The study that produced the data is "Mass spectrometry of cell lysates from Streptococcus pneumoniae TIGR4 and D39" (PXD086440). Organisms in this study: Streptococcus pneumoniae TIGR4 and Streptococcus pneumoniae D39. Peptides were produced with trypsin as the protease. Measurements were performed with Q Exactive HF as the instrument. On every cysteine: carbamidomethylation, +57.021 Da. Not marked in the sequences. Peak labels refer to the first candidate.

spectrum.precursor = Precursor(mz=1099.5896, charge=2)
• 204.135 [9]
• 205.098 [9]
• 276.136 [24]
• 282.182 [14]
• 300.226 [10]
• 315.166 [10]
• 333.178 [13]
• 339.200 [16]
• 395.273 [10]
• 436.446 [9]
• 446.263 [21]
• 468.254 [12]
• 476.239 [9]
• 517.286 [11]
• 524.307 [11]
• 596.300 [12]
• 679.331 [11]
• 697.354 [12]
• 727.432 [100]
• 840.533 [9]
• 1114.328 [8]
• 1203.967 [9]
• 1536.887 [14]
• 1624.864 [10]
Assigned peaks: y2 = 204.135 | y3 = 333.178 | y4 = 446.263 | y7 = 727.432 | y8 = 840.533 | y14 = 1536.887 | b3 = 276.136 | y3-H2O = 315.166 | internal GF = 205.098 | internal PLA = 282.182 | internal PLALE = 524.307 | internal PIQEQT = 697.354
Suggested sequence: AGFVEASPIQEQTIPLALEGK
Confidence: 0.90
PTMs: none; Molecular formula: C99H160N24O32; Monoisotopic mass: 2197.1630 Da; Intensity explained: 66%; Cleavages seen: 7 of 20; Species: Streptococcus pneumoniae; Order taken from the database: A1-F3, V4-S7, P8-T13, P15-A17, G20-K21